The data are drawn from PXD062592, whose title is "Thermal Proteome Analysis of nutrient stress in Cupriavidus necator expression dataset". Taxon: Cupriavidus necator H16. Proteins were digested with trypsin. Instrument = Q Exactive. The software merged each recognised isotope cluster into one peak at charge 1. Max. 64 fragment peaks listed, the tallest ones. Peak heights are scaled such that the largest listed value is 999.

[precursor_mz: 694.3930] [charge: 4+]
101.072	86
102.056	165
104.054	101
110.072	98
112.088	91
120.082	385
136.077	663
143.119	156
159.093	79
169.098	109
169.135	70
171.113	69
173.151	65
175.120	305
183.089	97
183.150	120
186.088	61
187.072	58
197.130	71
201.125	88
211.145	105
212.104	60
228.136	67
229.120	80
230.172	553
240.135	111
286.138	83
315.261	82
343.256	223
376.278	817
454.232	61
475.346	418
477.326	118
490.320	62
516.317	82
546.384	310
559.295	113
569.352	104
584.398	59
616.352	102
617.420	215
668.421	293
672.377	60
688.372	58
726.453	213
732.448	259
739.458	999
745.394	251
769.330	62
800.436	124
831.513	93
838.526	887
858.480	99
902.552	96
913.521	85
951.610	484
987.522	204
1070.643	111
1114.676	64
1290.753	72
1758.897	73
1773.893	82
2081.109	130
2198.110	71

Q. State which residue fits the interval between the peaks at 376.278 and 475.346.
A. Difference 99.068, in line with valine (V) (residue mass 99.068).

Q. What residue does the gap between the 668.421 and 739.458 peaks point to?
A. The separation is 71.037, consistent with alanine (A) at residue mass 71.037.

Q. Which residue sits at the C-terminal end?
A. Lysine (K).

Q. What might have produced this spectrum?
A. [TMT6plex]-LPEVAVLYAYGNANPAAVDAAVK[TMT6plex]
Posterior probability: 0.99

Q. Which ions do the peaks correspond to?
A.
mz,ion
102.056,imm(E)
136.077,imm(Y)
143.119,internal-VA-CO
169.098,internal-PA
171.113,internal-VA
186.088,internal-NA
187.072,internal-DA
201.125,internal-EV-CO
212.104,internal-NP
229.120,internal-EV
230.172,cleaved tag
240.135,internal-PAA
286.138,internal-AVD
315.261,a1+
343.256,b1+
376.278,y1+
454.232,internal-PAAVD
475.346,y2+
546.384,y3+
569.352,b3+
617.420,y4+
668.421,b4+
732.448,y5+
739.458,b5+
831.513,y6+
838.526,b6+
902.552,y7+
951.610,b7+
1070.643,y9+
1114.676,b8+

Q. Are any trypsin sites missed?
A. There are none.

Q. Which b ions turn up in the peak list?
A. b1, b3, b4, b5, b6, b7 and b8.

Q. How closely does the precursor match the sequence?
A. Calculated m/z: 694.3928; error: +0.3 ppm.